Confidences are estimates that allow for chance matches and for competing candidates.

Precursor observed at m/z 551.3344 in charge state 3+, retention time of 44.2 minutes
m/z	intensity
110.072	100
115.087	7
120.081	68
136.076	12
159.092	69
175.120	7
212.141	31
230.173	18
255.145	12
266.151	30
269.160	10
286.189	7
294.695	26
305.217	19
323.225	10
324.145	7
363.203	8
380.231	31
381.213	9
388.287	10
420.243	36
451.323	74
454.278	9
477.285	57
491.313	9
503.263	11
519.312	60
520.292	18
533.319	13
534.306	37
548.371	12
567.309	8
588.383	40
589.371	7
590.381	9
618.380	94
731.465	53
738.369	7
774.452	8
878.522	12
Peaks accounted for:
- 451.323: y1 +K[+304.2071]
- 588.383: y2 +H
- 294.695: y2(2+)
- 420.243: b1 +[+304.2071]-D
- 519.312: b2 +V
- 618.380: b3 +V
- 731.465: b4 +I
- 491.313: a2
- 590.381: a3
- 324.145: WH internal
- 110.072: immonium H
- 120.081: immonium F
- 159.092: immonium W
- 305.217: intact tag
Rank 1: [+304.2071]-DVVIFWHK[+304.2071]
Match probability: 99%
Modified residues: a TMTpro tag on the N-terminus and a TMTpro tag on K8 | Molecular formula: C68[13C]14H124N14[15N]4O17 | Calculated mass: 1650.9743 Da | Backbone bonds with an ion: 6 of 7 | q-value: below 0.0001 | Protein: Germinal-center associated nuclear protein (Mcm3ap, Q9WUU9) | Protein positions: 491-498 | Species: Mus musculus | Residues whose order the peaks leave open: F5-W6

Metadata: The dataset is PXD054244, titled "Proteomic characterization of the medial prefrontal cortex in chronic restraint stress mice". Source organism: Mus musculus. Recorded for this sample: material: medial prefrontal cortex. The proteins were cleaved with trypsin. Source instrument: Orbitrap Fusion Lumos.